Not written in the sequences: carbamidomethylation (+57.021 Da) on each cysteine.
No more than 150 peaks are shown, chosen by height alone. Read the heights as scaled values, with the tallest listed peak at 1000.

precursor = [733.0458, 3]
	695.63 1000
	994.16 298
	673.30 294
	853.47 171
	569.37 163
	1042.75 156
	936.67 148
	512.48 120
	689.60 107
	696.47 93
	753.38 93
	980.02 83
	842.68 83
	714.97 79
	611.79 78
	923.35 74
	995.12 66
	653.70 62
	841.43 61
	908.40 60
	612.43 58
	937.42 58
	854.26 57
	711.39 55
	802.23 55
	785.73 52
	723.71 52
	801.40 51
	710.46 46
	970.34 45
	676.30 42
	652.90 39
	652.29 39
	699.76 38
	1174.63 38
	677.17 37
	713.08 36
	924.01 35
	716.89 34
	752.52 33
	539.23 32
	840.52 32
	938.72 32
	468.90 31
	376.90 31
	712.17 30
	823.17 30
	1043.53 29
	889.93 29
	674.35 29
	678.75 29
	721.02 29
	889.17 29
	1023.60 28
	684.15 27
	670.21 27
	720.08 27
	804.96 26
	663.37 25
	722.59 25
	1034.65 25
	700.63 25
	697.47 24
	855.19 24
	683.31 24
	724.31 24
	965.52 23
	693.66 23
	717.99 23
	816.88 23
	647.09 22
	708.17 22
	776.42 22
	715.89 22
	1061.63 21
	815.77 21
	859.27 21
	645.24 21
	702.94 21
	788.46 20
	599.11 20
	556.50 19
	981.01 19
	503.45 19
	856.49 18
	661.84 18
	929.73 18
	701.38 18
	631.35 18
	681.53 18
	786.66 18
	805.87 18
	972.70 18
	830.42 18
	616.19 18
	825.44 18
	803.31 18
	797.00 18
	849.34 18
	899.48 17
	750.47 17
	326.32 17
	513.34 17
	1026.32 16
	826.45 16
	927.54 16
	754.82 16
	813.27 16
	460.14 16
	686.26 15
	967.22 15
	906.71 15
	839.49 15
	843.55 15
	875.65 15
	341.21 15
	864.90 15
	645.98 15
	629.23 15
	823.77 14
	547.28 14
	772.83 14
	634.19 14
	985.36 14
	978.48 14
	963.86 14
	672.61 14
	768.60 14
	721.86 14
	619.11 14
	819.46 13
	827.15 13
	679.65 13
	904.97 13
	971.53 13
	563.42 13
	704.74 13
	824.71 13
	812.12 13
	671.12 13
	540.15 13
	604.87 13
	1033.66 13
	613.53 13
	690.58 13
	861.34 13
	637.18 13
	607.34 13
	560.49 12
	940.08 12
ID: LPN[+0.9840]GMITIMSDSPSPVGPVRK
Assignment confidence: likely, 80%
Labelled peaks:
752.52,y(7)
1023.60,y(10)
512.48,y(10)(2+)
842.68,y(16)(2+)
994.16,y(19)(2+)
1042.75,y(20)(2+)
695.63,y(20)(3+)
841.43,b(8)
1174.63,b(11)
689.60,y(20)-H2O(3+)
936.67,y(9) or y(18)(2+)

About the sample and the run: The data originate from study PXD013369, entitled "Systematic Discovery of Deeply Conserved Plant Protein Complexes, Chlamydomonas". Organism of origin: Chlamydomonas reinhardtii. Digestion protease: trypsin. Expect fragment mass errors of up to 0.5 m/z.